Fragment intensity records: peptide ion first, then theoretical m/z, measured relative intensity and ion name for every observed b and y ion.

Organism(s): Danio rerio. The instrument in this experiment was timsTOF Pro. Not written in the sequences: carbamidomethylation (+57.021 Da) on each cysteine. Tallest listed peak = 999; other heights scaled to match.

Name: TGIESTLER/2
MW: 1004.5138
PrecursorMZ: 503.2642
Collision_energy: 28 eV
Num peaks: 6
272.160 835 b3
417.246 590 y3
488.235 950 b5
518.293 393 y4
605.325 672 y5
734.368 999 y6

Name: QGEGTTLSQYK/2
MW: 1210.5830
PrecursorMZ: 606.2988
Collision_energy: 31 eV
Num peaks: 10
310.176 784 y2
438.235 999 y3
473.199 415 b5
525.267 430 y4
638.351 307 y5
739.398 860 y6
840.446 492 y7
897.468 615 y8
902.421 492 b9
1026.510 922 y9

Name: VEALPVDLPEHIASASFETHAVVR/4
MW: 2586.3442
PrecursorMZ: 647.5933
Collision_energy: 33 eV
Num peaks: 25
229.118 999 b2
291.180 86 y5++
300.155 199 b3
373.256 265 y3
413.239 205 b4
523.275 159 y9++
581.352 284 y5
602.309 542 y11++
637.828 245 y12++
682.399 754 y6
694.370 443 y13++
811.442 271 y7
827.421 311 y15++
837.472 324 b8
875.947 390 y16++
932.489 126 y17++
958.510 311 y8
990.003 318 y18++
1039.537 60 y19++
1045.542 298 y9
1088.063 661 y20++
1116.580 152 y10
1203.612 60 y11
1274.649 337 y12
1387.733 86 y13

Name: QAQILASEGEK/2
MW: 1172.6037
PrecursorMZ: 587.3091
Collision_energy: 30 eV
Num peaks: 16
200.103 114 b2
276.155 101 y2
328.162 353 b3
333.177 335 y3
441.246 37 b4
462.219 141 y4
549.251 418 y5
554.330 77 b5
620.289 999 y6
625.367 129 b6
733.373 188 y7
846.457 175 y8
898.463 31 b9
974.515 129 y9
1027.505 31 b10
1045.552 117 y10

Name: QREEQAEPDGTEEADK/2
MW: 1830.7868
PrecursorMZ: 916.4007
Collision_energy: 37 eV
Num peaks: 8
414.210 999 b3
462.219 169 y4
543.252 338 b4
591.262 369 y5
749.331 876 y7
871.390 584 b7
961.411 169 y9
1083.470 507 b9

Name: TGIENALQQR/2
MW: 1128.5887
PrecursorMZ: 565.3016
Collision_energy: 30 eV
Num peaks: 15
272.160 424 b3
303.178 752 y2
401.203 725 b4
431.236 699 y3
515.246 159 b5
544.320 999 y4
586.283 442 b6
615.357 973 y5
699.367 186 b7
729.400 681 y6
827.426 212 b8
858.443 212 y7
955.484 186 b9
971.527 362 y8
1028.548 380 y9

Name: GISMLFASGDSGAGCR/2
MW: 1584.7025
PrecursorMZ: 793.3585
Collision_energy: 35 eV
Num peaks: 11
389.185 357 b4
392.171 500 y3
502.269 542 b5
607.262 685 y6
649.338 400 b6
722.289 143 y7
779.310 999 y8
866.342 143 y9
937.379 328 y10
1084.448 143 y11
1197.532 300 y12

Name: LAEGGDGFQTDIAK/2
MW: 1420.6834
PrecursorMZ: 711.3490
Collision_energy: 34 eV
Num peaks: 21
185.128 791 b2
218.150 510 y2
314.171 500 b3
331.234 291 y3
428.214 999 b5
446.261 884 y4
543.241 198 b6
547.309 562 y5
600.262 323 b7
675.367 427 y6
747.331 229 b8
822.436 219 y7
875.389 364 b9
879.457 572 y8
994.484 448 y9
1051.505 219 y10
1091.464 375 b11
1108.527 479 y11
1204.548 479 b12
1237.570 114 y12
1308.607 94 y13

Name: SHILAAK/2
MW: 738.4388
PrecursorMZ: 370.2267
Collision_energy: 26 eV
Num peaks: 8
218.150 281 y2
225.098 125 b2
289.187 631 y3
338.182 999 b3
402.271 312 y4
451.266 325 b4
515.355 343 y5
522.303 231 b5

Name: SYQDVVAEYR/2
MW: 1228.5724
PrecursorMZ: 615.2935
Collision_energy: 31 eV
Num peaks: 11
251.103 519 b2
338.182 586 y2
379.161 999 b3
467.225 799 y3
494.188 293 b4
538.262 519 y4
593.257 786 b5
637.330 919 y5
736.399 666 y6
851.426 653 y7
979.484 253 y8

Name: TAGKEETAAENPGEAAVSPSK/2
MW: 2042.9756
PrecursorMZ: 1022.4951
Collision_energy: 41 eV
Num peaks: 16
331.198 587 y3
418.230 682 y4
487.251 476 b5
517.298 714 y5
588.335 365 y6
616.294 428 b6
659.372 412 y7
717.341 729 b7
788.378 999 b8
845.436 301 y9
859.416 380 b9
942.489 507 y10
988.458 285 b10
1056.532 523 y11
1102.501 491 b11
1185.575 143 y12

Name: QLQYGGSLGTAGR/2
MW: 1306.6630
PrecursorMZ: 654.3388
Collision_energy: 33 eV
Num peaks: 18
242.150 255 b2
303.178 724 y3
370.208 754 b3
404.225 326 y4
461.247 764 y5
533.272 204 b4
574.331 489 y6
590.293 122 b5
647.315 459 b6
661.363 500 y7
718.384 510 y8
734.347 255 b7
775.406 999 y9
904.452 306 b9
938.469 754 y10
1005.500 275 b10
1066.528 102 y11
1076.537 92 b11